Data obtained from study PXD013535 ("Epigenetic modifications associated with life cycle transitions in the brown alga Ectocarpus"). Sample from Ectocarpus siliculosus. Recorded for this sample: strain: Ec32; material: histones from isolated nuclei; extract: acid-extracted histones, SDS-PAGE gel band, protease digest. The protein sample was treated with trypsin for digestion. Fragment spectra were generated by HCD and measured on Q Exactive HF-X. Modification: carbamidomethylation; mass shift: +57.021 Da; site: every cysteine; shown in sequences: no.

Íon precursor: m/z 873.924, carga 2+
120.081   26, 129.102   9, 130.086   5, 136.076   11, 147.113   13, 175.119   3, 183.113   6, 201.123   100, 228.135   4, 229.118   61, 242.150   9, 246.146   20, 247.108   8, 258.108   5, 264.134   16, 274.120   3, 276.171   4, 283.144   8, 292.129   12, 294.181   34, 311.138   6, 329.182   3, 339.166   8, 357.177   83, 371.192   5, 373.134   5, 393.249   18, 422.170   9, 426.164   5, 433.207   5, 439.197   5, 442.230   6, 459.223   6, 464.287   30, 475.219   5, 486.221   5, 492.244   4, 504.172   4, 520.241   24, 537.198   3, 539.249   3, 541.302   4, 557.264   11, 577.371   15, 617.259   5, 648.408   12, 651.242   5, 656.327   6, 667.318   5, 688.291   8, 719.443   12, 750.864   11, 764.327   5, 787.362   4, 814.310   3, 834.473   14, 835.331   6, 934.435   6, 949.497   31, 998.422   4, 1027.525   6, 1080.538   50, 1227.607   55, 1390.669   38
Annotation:
  147.113 y(1) +K
  294.181 y(2) +F
  393.249 y(3) +V
  464.287 y(4) +A
  577.371 y(5) +L
  648.408 y(6) +A
  719.443 y(7) +A
  834.473 y(8) +D
  949.497 y(9) +D
  1080.538 y(10) +M
  1227.607 y(11) +F
  1390.669 y(12) +Y
  229.118 b(2) +DL
  357.177 b(3) +Q
  520.241 b(4) +Y
  129.102 y(1)-H2O
  130.086 y(1)-NH3
  276.171 y(2)-H2O
  750.864 y(13)-H2O²⁺
  339.166 b(3)-H2O
  201.123 a(2)
  329.182 a(3)
  492.244 a(4)
  242.150 internal-LQ
  258.108 internal-DAA
  264.134 internal-QY-CO
  283.144 internal-YF-CO
  292.129 internal-QY
  311.138 internal-YF
  371.192 internal-DAAL
  373.134 internal-DDAA
  439.197 internal-QYF
  120.081 imm(F)
  136.076 imm(Y)
Rank 1: DLQYFMDDAALAVFK (0.99)
PTMs: none
Molecular formula: C81H119N17O24S
Monoisotopic mass: 1745.8335 Da
Share of listed intensity explained: 81%
Bonds covered: 13 of 14
Precursor neutral mass: 1745.833 Da
Residues the ladder does not order: D1-L2